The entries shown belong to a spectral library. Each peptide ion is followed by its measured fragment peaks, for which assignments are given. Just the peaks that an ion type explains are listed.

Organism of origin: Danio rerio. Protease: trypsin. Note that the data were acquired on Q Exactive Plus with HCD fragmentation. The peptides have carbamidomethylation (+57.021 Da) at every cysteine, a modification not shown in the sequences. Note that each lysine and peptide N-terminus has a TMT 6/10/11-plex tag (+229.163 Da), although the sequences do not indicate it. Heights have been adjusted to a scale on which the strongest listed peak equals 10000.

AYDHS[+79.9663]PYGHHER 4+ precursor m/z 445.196
110.07[10000] <imm H>
579.29[3936] <b_3>
221.11[2988] <y_3++>
441.22[2368] <y_3>
175.12[1827] <y_1>
420.70[1750] <p-H3PO4++++>
304.16[1578] <y_2>
420.95[1511] <p-H3PO4++++ M+1>
393.19[1499] <b_5-H3PO4++>
635.30[1326] <y_5>
448.21[1096] <y_7++>
358.68[924] <b_4++>
136.08[850] <imm Y>
551.76[770] <b_8-H3PO4++>
301.21[767] <b_1>
482.72[633] <y_8-H3PO4++>
289.64[621] <y_4++>
798.36[606] <y_6>
464.27[581] <b_2>
578.28[454] <y_4>
442.18[451] <b_5++>
349.67[427] <b_4-H2O++>
399.68[373] <y_6++>
230.17[306] <whole tag>
551.25[287] <y_9-H3PO4++>
424.19[286] <y_3-NH3>
318.15[276] <y_5++>
112.09[257] <imm R-NH3>
785.38[242] <b_5-H3PO4>
523.25[220] <b_7-H3PO4++>
439.21[214] <y_7-H2O++>
267.11[211] <internal HE>
273.21[175] <a_1>
436.27[168] <a_2>
620.29[167] <b_9-H3PO4++>
ID confidence: 99%

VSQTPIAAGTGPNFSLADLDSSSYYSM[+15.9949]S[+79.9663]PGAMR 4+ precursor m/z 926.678
645.37[10000] <b_4>
531.27[7715] <y_5>
136.07[6255] <imm Y>
855.51[4312] <b_6>
997.58[3574] <b_8>
627.36[3145] <b_4-H2O>
183.15[2761] <internal PI-CO>
932.33[2556] <y_8>
544.33[2455] <b_3>
175.12[2388] <y_1>
306.16[2153] <y_2>
212.10[2102] <internal PN>
1095.39[1923] <y_9>
230.17[1858] <whole tag>
834.36[1852] <y_8-H3PO4>
120.08[1814] <imm F>
997.42[1625] <y_9-H3PO4>
282.18[1444] <internal PIA>
600.29[1302] <y_6-H3PO4>
698.27[1128] <y_6>
211.14[1121] <internal PI>
1155.65[1110] <b_10>
1054.60[1107] <b_9>
827.51[1046] <a_6>
359.17[1004] <internal PNF>
1212.68[992] <b_11>
377.19[967] <y_3>
226.12[922] <internal PGA>
269.12[905] <internal GPN>
201.12[896] <internal SL>
229.12[860] <internal DL>
329.24[820] <b_1>
1258.46[793] <y_10>
300.15[765] <internal LAD>
ID confidence: 99%